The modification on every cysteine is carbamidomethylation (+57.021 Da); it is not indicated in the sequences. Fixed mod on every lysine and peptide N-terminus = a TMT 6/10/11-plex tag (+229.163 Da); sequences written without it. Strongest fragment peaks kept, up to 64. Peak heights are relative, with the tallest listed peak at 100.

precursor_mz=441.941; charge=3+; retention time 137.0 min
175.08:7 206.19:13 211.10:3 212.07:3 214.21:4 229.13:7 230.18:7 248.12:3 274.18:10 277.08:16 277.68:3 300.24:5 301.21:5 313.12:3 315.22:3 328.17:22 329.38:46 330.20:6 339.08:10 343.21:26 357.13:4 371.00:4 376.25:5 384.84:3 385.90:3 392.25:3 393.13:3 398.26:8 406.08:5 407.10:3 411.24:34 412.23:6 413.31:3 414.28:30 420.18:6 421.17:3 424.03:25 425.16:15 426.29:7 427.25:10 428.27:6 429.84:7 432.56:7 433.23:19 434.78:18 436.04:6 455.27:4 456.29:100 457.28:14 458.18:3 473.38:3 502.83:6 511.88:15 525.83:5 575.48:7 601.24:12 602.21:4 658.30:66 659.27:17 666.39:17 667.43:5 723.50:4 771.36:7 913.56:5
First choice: LIPLGW[Trp->Kynurenin]HVR [90%]
Mods: oxidation to kynurenine on W6
Elemental formula: C60[13C]4H103N16[15N]O13
Calculated mass: 1322.8026 Da
Intensity explained: 60%
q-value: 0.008
From protein: Retinoschisin (Rs1, Q9Z1L4)
Residues: 201-209
Protein's organism: Mus musculus
Identified fragments: 175.08 = y1+, 274.18 = y2+, 411.24 = y3+, 206.19 = y3++, 601.24 = y4+, 301.21 = y4++, 658.30 = y5+, 329.38 = y5++, 771.36 = y6+, 434.78 = y7++, 328.17 = y8+++, 343.21 = b1+, 456.29 = b2+, 666.39 = b4+, 723.50 = b5+, 913.56 = b6+, 525.83 = b7++, 575.48 = b8++, 315.22 = a1+, 412.23 = y3+ isotope, 602.21 = y4+ isotope, 659.27 = y5+ isotope, 667.43 = b4+ isotope

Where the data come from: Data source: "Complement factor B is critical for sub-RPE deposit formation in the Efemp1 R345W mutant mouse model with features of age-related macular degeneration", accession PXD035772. In terms of species, the sample is from Mus musculus. Whole eyes minus lens; reduction, alkylation, ethanol-chloroform precipitation, trypsin digestion, TMT11 labelling, pooled, high-pH reversed-phase fractionation into 12 fractions, SPS-MS3 on Orbitrap Fusion Lumos. Digestion enzyme: trypsin. Fragmentation was carried out by CID, with Orbitrap Fusion Lumos as the instrument. Expect fragment mass errors of up to 0.5 m/z.